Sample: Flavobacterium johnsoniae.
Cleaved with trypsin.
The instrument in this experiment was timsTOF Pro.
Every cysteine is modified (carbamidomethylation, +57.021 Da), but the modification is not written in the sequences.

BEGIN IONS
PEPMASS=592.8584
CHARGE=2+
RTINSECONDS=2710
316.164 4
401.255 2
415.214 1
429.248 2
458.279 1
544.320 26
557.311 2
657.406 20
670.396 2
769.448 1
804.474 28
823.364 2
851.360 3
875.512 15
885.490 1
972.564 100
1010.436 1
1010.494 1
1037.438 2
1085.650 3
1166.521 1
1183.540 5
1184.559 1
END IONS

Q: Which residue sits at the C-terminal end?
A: Arginine (R).

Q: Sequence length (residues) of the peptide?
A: Residue count: 11.

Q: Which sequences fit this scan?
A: VIPAFIGQALR
Match confidence: confident

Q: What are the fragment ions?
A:
972.564  y9
804.474  y7
544.320  y5
657.406  y6
875.512  y8
316.164  internal PAF
1085.650  y10
429.248  internal IPAF

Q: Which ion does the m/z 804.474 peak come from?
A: The peak at m/z 804.474 is y7: the last 7 residues (FIGQALR), charge 1+.

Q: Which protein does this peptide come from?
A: UDP-glucuronate decarboxylase (BKM63_06190, A0A1J7CLP9), residues 188 to 198; the same sequence is also encoded elsewhere (other genes: 1).

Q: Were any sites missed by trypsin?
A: None were missed.